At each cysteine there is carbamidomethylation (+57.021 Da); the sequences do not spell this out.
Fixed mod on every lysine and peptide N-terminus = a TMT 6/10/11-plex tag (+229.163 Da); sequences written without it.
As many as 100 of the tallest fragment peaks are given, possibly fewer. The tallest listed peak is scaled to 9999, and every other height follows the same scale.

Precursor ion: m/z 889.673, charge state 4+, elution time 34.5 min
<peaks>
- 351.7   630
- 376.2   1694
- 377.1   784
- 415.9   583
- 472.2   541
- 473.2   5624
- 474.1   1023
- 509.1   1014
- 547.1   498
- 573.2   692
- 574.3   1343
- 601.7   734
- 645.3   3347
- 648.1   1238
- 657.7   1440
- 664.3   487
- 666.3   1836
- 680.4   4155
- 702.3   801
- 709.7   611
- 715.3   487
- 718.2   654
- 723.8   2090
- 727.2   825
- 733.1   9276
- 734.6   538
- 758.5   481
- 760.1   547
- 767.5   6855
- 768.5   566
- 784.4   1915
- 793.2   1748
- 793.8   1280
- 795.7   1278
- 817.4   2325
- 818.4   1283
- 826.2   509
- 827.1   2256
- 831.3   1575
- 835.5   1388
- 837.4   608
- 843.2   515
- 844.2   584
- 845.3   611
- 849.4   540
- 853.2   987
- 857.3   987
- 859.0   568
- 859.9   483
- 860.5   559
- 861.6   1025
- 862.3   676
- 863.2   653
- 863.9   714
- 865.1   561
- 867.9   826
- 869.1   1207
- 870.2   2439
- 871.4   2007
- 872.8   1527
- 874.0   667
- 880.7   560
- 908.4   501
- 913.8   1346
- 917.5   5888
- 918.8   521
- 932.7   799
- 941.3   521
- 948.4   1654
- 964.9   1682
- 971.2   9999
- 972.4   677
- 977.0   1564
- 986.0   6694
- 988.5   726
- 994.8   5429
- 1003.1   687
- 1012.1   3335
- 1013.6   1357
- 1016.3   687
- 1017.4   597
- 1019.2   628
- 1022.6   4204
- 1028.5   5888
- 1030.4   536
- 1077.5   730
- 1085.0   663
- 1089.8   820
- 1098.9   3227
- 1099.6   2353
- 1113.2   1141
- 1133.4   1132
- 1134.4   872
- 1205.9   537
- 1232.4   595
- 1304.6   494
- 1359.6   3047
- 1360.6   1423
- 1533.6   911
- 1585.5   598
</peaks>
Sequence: KDEGEGAGESDGAGDHPEPGQEMGDATPK
Chance of being right: 99%
Competing matches: none
Mods: only the fixed ones; Theoretical neutral mass: 3554.6676 Da; Explained intensity: 69%; Cleavages seen: 18 of 28; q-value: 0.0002; Order not shown by the fragments: K1-D2, E3-E5, G6-A7, A13-D15, P17-E18, P19-Q21, G24-D25
Fragment annotation: b2²⁺ at 351.7; y1 at 376.2; y2 at 473.2; y2 iso1 at 474.1; b5²⁺ at 509.1; b7²⁺ at 573.2; y3 at 574.3; b8²⁺ at 601.7; y4 at 645.3; b9²⁺ at 666.3; y11²⁺ at 680.4; b2 at 702.3; b10²⁺ at 709.7; b18³⁺ at 733.1; b11²⁺ at 767.5; b20³⁺ or y13-H2O²⁺ at 784.4; y13²⁺ at 793.2; b12²⁺ at 795.7; y6 at 817.4; y6 iso1 at 818.4; b21³⁺ at 827.1; b3 or b13²⁺ at 831.3; b22³⁺ at 870.2; b4-NH3 at 871.4; b23³⁺ at 913.8; b15²⁺ at 917.5; y7 at 948.4; b25³⁺ at 971.2; b16-H2O²⁺ at 977.0; b16²⁺ at 986.0; b26³⁺ at 994.8; y18²⁺ at 1012.1; b27³⁺ at 1028.5; y8 at 1077.5; b18²⁺ at 1098.9; y20²⁺ at 1113.2; y22²⁺ at 1205.9; b22²⁺ at 1304.6; y11 at 1359.6; y11 iso1 at 1360.6; b11 at 1533.6; y13 at 1585.5

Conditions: Source species: Sus scrofa domesticus. Sample details: material: lung tissue; tmt mix: control and hydrogen sulfide inhalation lung samples; fraction: fraction 4. Protein digestion was performed with trypsin. Mass spectrometer Orbitrap Fusion Lumos, fragmentation CID. Fragments were measured at unit resolution, so match them within 0.5 m/z.